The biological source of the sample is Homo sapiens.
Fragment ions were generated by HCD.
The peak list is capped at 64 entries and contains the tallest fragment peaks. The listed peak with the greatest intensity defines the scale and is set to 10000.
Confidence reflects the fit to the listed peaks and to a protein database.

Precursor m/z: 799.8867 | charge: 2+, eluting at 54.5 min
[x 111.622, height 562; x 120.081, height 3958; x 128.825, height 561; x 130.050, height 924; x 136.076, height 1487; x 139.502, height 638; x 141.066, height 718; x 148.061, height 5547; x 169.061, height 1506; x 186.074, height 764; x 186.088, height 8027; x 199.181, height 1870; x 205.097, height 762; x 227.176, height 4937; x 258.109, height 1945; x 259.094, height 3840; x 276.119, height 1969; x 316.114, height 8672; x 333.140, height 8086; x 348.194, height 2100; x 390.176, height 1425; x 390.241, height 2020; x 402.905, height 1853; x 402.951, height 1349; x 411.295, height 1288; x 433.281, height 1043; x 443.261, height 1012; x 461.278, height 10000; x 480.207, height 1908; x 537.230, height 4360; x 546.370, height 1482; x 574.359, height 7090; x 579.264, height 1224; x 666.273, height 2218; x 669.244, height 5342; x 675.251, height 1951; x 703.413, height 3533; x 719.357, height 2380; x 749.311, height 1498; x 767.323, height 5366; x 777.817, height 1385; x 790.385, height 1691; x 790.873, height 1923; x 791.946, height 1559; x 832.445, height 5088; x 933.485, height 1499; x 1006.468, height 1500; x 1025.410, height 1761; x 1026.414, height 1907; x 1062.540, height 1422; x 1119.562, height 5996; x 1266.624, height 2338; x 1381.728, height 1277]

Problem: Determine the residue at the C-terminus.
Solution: Residue: glutamate (E).

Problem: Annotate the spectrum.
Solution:
- y1, 148.061
- y2, 276.119
- y3, 333.140
- y4, 480.207
- y5, 537.230
- y6, 666.273
- y7, 767.323
- y9, 1025.410
- b2, 227.176
- b3, 390.241
- b4, 461.278
- b5, 574.359
- b6, 703.413
- b7, 832.445
- b8, 933.485
- b9, 1062.540
- b10, 1119.562
- b11, 1266.624
- y1-H2O, 130.050
- y2-H2O, 258.109
- y2-NH3, 259.094
- y3-NH3, 316.114
- y7-H2O, 749.311
- b4-H2O, 443.261
- a2, 199.181
- a4, 433.281
- parent-H2O^2, 790.873
- internal-GQ, 186.088
- internal-GF, 205.097
- internal-LYA, 348.194
- internal-GFGQ, 390.176
- Imm-F, 120.081
- Imm-Y, 136.076
- y9 iso1, 1026.414

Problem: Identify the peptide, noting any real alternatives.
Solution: LLYAIEETEGFGQE [secure, 99%]

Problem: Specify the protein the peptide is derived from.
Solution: NEDD4-like E3 ubiquitin-protein ligase WWP2 (WWP2, O00308), residues 857 to 870.